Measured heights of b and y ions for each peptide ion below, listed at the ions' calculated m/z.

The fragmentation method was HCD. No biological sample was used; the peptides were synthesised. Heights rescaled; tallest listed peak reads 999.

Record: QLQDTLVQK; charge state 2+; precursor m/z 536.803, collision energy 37
147.113	627	y1
242.150	380	b2
275.171	999	y2
352.203	233	y6++
370.208	73	b3
374.240	848	y3
487.324	369	y4
586.283	40	b5
588.372	558	y5
703.398	768	y6
798.436	16	b7
831.457	441	y7
944.541	92	y8

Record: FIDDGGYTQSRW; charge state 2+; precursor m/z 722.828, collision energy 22
205.097	59	y1
261.160	615	b2
361.198	76	y2
376.187	258	b3
448.230	228	y3
477.725	9	y8++
491.214	167	b4
535.239	7	y9++
548.235	46	b5
576.289	165	y4
592.752	108	y10++
605.257	43	b6
620.783	159	b11++
649.294	96	y11++
677.337	391	y5
768.320	68	b7
840.400	141	y6
869.368	28	b8
897.421	158	y7
954.443	294	y8
997.426	32	b9
1069.470	225	y9
1084.458	11	b10
1184.497	999	y10
1240.559	28	b11
1297.581	29	y11

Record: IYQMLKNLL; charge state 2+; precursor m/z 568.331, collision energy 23
132.102	371	y1
245.186	119	y2
277.155	617	b2
405.213	487	b3
430.257	339	y7++
446.241	242	b7++
487.324	296	y4
502.784	165	b8++
511.789	238	y8++
536.254	166	b4
600.408	271	y5
649.338	152	b5
731.448	735	y6
777.433	160	b6
859.507	999	y7
891.476	808	b7
1004.560	417	b8
1022.570	315	y8

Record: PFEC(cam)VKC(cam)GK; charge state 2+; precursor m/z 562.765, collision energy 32
147.113	276	y1
204.134	211	y2
245.128	464	b2
364.165	488	y3
374.171	225	b3
376.183	49	y6++
440.704	71	y7++
492.260	337	y4
514.239	478	y8++
534.202	152	b4
591.328	168	y5
633.270	50	b5
751.359	492	y6
880.402	999	y7
1027.470	814	y8

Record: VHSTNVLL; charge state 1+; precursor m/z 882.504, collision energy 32
237.135	958	b2
245.186	27	y2
324.167	439	b3
425.214	80	b4
539.257	665	b5
638.326	999	b6
751.410	351	b7
783.436	95	y7

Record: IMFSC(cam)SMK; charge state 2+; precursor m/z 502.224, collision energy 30
147.113	270	y1
245.132	153	b2
278.153	33	y2
365.185	81	y3
380.162	19	y6++
445.682	11	y7++
525.216	95	y4
612.248	223	y5
759.316	999	y6
890.357	424	y7

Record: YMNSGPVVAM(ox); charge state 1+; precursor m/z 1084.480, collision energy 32
166.053	429	y1
237.090	415	y2
295.111	305	b2
336.159	683	y3
409.154	261	b3
496.186	124	b4
532.280	999	y5
553.208	224	b5
589.301	244	y6
650.260	116	b6
676.333	139	y7
749.329	287	b7
848.397	227	b8

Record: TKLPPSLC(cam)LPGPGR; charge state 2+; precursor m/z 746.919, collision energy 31
175.119	19	y1
230.150	136	b2
329.193	5	y3
343.234	150	b3
386.215	6	y4
440.287	12	b4
483.267	59	y5
527.279	74	y10++
575.805	999	y11++
596.352	15	y6
632.348	31	y12++
756.382	28	y7
869.466	18	y8
897.486	4	b8
956.498	28	y9
1010.570	6	b9
1053.551	135	y10
1150.604	410	y11
1263.688	66	y12

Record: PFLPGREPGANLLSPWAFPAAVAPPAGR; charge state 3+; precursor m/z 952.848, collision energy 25
175.119	54	y1
453.761	223	y10++
497.283	116	y5
568.320	110	y6
625.338	76	b12++
667.389	100	y7
681.880	80	b13++
704.380	397	y14++
725.396	271	b14++
797.430	87	b7
902.481	307	b17++
906.516	999	y10
976.015	274	b18++
1053.584	351	y11
1362.753	100	b13
1407.753	114	y14
1449.785	380	b14

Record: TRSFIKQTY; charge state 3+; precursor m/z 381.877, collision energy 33
182.081	804	y1
258.156	198	b2
283.129	68	y2
345.188	335	b3
431.251	108	b7++
481.775	105	b8++
492.257	999	b4
539.282	139	y4
605.341	599	b5
733.436	306	b6

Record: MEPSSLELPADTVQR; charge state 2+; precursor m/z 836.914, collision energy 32
175.119	62	y1
261.090	115	b2
303.178	14	y2
358.143	12	b3
393.709	17	y7++
402.246	17	y3
445.175	7	b4
503.294	164	y4
532.207	11	b5
618.321	27	y5
645.291	21	b6
689.358	41	y6
706.873	119	y13++
774.334	31	b7
786.410	999	y7
887.418	19	b8
899.495	292	y8
1028.537	282	y9
1141.621	96	y10
1228.653	103	y11
1315.685	61	y12
1412.738	88	y13

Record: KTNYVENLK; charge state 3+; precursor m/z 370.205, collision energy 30
147.113	721	y1
230.150	46	b2
260.197	319	y2
344.193	271	b3
374.240	219	y3
440.232	30	y7++
503.282	999	y4
507.256	483	b4
602.351	199	y5

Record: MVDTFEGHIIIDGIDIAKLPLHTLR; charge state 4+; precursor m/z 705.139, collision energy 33
175.119	90	y1
231.116	191	b2
263.658	18	y4++
288.203	27	y2
346.143	71	b3
368.727	73	y6++
389.251	32	y3
425.269	47	y7++
489.316	48	y8++
524.835	55	y9++
526.310	69	y4
581.377	46	y10++
638.890	53	y11++
639.394	56	y5
686.334	20	b12++
723.943	77	y13++
736.446	999	y6
742.099	15	y20+++
781.457	65	y14++
791.121	26	y21+++
824.804	50	y22+++
837.999	72	y15++
849.531	314	y7
863.146	145	y23+++
894.541	124	y16++
951.083	54	y17++
977.625	183	y8
1019.612	27	y18++
1030.466	27	b9
1048.123	20	y19++
1048.663	191	y9
1112.644	34	y20++
1161.747	37	y10
1276.774	54	y11
1446.879	21	y13